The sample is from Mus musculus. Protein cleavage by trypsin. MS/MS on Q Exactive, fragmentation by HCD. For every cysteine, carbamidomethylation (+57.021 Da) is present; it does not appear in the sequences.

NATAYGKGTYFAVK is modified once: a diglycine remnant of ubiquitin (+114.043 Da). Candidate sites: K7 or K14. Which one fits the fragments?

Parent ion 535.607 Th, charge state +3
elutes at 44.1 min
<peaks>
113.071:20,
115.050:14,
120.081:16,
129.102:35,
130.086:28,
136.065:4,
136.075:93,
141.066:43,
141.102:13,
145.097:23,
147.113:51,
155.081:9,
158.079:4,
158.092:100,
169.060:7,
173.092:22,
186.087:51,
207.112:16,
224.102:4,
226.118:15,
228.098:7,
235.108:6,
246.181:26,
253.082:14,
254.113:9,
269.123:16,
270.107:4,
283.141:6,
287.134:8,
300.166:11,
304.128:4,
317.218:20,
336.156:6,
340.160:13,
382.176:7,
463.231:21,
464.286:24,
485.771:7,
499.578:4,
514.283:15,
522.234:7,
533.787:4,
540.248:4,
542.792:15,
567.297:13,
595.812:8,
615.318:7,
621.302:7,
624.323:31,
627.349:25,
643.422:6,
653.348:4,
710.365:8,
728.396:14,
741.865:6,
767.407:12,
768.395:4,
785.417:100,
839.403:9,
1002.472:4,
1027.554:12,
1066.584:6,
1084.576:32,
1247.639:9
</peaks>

The signal assigned to y1 at 147.113, y2 at 246.181 and y7 at 785.417 is compatible with K7 and not with K14. NATAYGK(gg)GTYFAVK, with K7 as the site.

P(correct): 99%
Explained peaks:
785.417 y7
158.092 a2
136.075 immonium Y
186.087 b2
147.113 y1
129.102 y1-H2O
1084.576 y9
624.323 y10^2
130.086 y1-NH3
246.181 y2
627.349 y5
464.286 y4
145.097 int AT-CO
173.092 int AT
463.231 int YGK(gg)
317.218 y3
120.081 immonium F
207.112 int AY-CO
269.123 b3-H2O
514.283 y8^2
542.792 y9^2
728.396 y6
340.160 b4-H2O
1027.554 y8
767.407 y7-H2O
300.166 int GK(gg)
155.081 int AT-H2O
1247.639 y10
710.365 y12^2
287.134 b3
382.176 int YFA
169.060 b2-NH3
615.318 y10-H2O^2
336.156 int TAY
235.108 int AY
270.107 b3-NH3
768.395 y7-NH3
533.787 y9-H2O^2